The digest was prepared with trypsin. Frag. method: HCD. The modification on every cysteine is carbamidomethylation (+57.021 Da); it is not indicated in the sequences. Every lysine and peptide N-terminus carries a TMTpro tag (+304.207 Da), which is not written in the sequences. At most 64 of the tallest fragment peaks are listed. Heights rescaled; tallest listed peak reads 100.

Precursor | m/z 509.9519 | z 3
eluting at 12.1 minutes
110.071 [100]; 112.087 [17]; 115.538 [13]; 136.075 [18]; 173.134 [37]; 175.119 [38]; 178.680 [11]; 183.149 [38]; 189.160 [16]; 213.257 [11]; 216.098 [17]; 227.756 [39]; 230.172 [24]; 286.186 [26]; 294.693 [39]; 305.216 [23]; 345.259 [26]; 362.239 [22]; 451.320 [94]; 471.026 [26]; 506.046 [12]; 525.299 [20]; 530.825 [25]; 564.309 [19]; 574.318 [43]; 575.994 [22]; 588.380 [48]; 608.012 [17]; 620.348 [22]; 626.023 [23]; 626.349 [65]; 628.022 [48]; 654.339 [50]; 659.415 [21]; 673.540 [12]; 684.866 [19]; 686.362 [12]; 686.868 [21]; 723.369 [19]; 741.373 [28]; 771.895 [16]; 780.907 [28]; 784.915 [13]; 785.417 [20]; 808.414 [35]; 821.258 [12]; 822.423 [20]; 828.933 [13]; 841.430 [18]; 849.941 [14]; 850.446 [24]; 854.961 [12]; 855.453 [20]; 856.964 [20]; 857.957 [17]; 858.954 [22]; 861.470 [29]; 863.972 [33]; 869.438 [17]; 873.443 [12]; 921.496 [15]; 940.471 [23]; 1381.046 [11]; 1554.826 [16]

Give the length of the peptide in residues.
8 amino acid residues.

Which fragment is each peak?
451.320,y1
588.380,y2
294.693,y2^2
659.415,y3
362.239,b1
525.299,b2
654.339,b3
741.373,b4
869.438,b5
940.471,b6
723.369,b4-H2O
626.349,a3
110.071,Imm-H
136.075,Imm-Y
305.216,whole tag

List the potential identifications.
#1 GYESQAHK (prob. 99%)

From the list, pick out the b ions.
b1, b2, b3, b4, b5 and b6.

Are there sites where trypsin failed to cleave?
Count: 0.

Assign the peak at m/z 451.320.
m/z 451.320 is labelled y1, which refers to the last residue (K), charge 1+.